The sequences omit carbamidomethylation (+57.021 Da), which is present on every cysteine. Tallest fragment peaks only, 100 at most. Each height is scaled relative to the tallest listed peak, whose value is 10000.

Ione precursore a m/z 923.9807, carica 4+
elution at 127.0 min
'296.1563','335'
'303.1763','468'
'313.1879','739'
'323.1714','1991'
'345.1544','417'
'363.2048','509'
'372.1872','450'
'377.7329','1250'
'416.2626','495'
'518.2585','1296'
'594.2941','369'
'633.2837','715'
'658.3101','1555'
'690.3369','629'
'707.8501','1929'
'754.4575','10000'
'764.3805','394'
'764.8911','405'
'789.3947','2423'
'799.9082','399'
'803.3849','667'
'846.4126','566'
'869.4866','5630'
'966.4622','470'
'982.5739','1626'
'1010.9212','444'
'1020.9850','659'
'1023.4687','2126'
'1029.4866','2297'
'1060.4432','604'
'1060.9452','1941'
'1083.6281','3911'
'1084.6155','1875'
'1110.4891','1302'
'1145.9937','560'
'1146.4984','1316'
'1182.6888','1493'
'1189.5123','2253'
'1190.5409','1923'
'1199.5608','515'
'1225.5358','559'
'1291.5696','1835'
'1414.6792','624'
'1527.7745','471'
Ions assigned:
303.1763	y3 +GAR
416.2626	y4 +L
754.4575	y8
377.7329	y8++
869.4866	y9 +D
982.5739	y10 +L
1083.6281	y11 +T
1182.6888	y12 +V
690.3369	b7
789.3947	b8 +V
846.4126	b9 +G
658.3101	b13++
1414.6792	b14 +V
707.8501	b14++
1527.7745	b15 +L
764.3805	b15++
799.9082	b16++ +A
1029.4866	b21++
1199.5608	b25++
Proposed peptides:
- SHGHSLAVGPWGEVLADGGTEPGVSLVTLDPAAVLGAR, highly likely, 90%
Mods: none; Monoisotopic mass: 3691.8958 Da; Mass error: -0.6 ppm; Matched intensity: 59%; Bond coverage: 16 of 37; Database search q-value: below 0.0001; Taxon: Paracoccus denitrificans; Observed mass: 3691.894 Da

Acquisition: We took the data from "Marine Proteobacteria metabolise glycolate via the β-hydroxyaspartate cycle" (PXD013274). Sample from Paracoccus denitrificans PD1222. Experimental condition: strain: PD1222; material: cells; time: mid-exponential phase; extract: SDS lysate, tryptic peptides (SP3). Digestion protease: trypsin. These spectra were measured on Q Exactive.